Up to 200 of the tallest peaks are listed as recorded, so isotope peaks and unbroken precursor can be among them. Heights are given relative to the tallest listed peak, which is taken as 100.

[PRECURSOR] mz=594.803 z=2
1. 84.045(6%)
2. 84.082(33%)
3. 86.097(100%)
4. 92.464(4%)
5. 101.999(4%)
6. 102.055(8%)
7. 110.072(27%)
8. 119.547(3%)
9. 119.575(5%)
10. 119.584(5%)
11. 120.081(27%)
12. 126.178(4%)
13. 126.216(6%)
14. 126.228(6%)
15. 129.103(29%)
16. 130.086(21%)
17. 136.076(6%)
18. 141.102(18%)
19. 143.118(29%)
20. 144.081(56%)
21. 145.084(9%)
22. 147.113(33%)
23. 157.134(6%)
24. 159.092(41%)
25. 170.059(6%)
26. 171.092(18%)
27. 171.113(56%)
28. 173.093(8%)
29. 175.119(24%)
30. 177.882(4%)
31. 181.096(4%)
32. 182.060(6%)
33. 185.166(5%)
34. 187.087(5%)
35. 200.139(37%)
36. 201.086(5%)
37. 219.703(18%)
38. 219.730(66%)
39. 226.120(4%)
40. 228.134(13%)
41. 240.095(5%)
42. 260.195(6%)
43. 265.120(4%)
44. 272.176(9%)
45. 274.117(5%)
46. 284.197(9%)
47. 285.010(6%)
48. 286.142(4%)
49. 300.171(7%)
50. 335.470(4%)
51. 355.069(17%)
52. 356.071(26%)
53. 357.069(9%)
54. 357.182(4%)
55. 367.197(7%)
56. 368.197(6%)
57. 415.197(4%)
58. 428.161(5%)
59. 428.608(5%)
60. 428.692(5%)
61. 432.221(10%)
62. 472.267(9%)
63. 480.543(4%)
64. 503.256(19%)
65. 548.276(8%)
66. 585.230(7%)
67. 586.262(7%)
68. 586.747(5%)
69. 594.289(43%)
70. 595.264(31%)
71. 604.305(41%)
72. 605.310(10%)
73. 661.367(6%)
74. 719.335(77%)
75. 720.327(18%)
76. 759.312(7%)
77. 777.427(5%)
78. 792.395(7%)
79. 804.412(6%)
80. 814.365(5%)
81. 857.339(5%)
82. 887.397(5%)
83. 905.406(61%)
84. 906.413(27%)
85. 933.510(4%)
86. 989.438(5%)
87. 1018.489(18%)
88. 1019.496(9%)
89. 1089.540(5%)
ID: VALWDTAGAER (confidence 0.99)
Mods: none | Chemical formula: C52H81N15O17 | Calculated mass: 1187.5935 Da | Bond coverage: 8 of 10 | Taxon: Drosophila melanogaster
Interpreted peaks: 84.045: immonium E-H2O, 86.097: immonium L/I, 102.055: immonium E, 143.118: a2, 159.092: immonium W, 171.113: b2, 173.093: internal TA, 175.119: y1, 201.086: internal AE, 272.176: internal LW-CO, 284.197: b3, 300.171: internal LW, 357.182: y3-H2O, 415.197: y4-NH3, 432.221: y4, 503.256: y5, 604.305: y6, 605.310: y6 13C, 719.335: y7, 887.397: y8-H2O, 905.406: y8, 906.413: y8 13C, 1018.489: y9, 1019.496: y9 13C, 1089.540: y10

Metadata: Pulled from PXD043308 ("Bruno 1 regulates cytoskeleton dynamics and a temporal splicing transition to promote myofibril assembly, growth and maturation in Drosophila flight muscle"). The biological source of the sample is Drosophila melanogaster. Sample details: material: flight muscle. Digestion protease: trypsin. For these measurements the instrument was Q Exactive HF and fragmentation was done by HCD.